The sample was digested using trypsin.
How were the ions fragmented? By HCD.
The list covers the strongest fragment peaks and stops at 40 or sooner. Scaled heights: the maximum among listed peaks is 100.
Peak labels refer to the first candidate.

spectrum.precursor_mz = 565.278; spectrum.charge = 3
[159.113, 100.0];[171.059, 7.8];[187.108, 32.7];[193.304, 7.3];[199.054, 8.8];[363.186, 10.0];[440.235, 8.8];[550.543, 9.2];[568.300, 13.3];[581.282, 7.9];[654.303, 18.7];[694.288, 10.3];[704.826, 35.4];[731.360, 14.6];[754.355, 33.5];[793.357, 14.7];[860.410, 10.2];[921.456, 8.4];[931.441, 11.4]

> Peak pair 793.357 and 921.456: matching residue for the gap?
The interval measures 128.099 and matches lysine (K), residue mass 128.095.

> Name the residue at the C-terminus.
Lysine (K).

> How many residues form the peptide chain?
Length: 15 residues.

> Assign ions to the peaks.
* 159.113 = a2
* 187.108 = b2
* 363.186 = y3
* 654.303 = y11++
* 694.288 = y6
* 704.826 = y12++
* 754.355 = y13++
* 793.357 = y7
* 921.456 = y8

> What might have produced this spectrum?
* SVVTEEQKVESDSEK, probability 99%